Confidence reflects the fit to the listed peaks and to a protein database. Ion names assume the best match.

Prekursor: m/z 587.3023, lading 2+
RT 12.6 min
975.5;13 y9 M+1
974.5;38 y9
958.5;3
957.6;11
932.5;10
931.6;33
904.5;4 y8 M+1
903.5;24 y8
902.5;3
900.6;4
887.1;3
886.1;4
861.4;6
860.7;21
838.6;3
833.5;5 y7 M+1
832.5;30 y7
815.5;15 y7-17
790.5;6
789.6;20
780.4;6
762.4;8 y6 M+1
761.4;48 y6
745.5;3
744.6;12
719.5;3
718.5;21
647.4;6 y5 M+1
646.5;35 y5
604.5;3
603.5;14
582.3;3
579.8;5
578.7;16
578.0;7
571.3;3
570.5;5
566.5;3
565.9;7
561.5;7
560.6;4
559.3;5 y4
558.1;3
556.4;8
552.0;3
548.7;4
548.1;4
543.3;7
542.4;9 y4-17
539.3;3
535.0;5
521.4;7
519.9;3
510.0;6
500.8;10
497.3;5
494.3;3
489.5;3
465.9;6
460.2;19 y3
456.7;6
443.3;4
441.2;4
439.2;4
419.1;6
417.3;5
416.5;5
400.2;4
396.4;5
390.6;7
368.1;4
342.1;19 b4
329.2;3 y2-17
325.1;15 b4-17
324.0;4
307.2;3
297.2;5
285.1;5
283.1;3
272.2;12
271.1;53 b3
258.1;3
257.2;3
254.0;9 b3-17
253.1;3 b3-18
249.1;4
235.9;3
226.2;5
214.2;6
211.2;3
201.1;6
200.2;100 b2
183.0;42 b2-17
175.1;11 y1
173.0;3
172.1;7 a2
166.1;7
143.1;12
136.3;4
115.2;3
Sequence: AQAAADSVNK(carb)R (confidence 90%)
Molecular formula: C46H80N18O18; Calculated monoisotopic mass: 1172.5898 Da; Intensity explained: 52%; Bonds covered: 8 of 10

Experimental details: The sample is from Methylorubrum extorquens PA1. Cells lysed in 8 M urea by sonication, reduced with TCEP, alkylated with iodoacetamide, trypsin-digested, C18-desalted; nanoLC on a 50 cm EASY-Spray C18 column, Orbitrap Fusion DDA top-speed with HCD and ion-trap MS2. Experimental condition: strain: PA1; material: bacterial cells. Digested with trypsin. The fragmentation method was HCD, and the measurements were made on Orbitrap Fusion. Expect fragment mass errors of up to 0.5 m/z.